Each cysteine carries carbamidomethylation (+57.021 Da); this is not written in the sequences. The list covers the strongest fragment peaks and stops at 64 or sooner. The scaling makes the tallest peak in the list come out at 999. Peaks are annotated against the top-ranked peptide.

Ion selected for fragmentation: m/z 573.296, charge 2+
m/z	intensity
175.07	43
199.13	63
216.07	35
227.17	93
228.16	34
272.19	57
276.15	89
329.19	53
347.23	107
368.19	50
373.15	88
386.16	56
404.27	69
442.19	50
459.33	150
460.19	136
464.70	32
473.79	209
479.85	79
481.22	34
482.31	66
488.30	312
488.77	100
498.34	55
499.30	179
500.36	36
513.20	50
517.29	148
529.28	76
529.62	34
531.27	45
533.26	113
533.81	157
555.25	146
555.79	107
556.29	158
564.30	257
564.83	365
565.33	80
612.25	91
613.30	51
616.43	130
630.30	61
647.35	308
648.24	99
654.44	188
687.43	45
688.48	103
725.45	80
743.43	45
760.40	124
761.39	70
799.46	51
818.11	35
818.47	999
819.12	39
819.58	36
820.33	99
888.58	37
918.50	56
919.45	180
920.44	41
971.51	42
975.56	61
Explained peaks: y1 (175.07); y2 (276.15); y3-18 (329.19); y3 (347.23); b4-18 (368.19); b4 (386.16); y4-17 (459.33); b5-18 (481.22); b5-17 (482.31); y9^2 (488.30); b5 (499.30); b5 13C (500.36); y5 (533.26); precursor-18^2 (564.30); b6 (613.30); y6-17 (630.30); y6 (647.35); y6 13C (648.24); y7-17 (743.43); y7 (760.40); y7 13C (761.39); b8 (799.46); y8 (888.58); b10 (971.51); y9 (975.56)
Peptide: GISQINGEATR (confidence 99%)
Share of listed intensity explained: 35% | Protein's organism: Prymnesium parvum | Precursor neutral mass: 1144.577 Da

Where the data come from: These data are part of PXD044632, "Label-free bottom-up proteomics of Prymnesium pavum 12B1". Source species: Prymnesium parvum. Conditions of this sample: strain: 12B1; material: lyophilized cell pellet; extract: tryptic peptides (urea/SDS lysate). Protease for the digest: trypsin. Measured on Orbitrap Fusion (CID). Fragment m/z values are accurate only to about 0.5.